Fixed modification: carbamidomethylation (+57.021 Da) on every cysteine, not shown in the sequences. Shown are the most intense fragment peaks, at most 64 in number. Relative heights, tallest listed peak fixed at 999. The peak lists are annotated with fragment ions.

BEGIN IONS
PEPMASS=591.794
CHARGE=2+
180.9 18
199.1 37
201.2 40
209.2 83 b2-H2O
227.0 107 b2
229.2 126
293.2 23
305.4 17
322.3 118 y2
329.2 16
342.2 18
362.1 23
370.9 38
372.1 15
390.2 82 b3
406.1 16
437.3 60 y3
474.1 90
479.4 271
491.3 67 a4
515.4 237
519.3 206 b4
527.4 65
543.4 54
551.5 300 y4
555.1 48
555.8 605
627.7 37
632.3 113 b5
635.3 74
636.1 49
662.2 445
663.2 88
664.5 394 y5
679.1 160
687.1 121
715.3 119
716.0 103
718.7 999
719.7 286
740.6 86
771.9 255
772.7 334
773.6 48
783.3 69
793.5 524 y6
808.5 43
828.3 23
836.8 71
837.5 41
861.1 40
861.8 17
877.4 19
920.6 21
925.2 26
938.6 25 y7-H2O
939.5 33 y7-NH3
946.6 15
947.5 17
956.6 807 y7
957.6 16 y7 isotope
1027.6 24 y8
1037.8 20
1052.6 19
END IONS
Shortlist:
- [Acetyl]-LAYEINDFR | likely
Precursor neutral mass: 1181.573 Da

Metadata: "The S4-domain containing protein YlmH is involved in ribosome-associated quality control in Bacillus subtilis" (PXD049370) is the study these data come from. Species sampled: Bacillus subtilis subsp. subtilis str. 168. Sample details: strain: 168; material: cells; medium: LB; extract: anti-FLAG affinity pull-down, in-gel tryptic digest. The proteins underwent trypsin digestion. Tandem mass spectra were obtained on Q Exactive Plus. The fragment scans are low resolution (about ±0.5 m/z).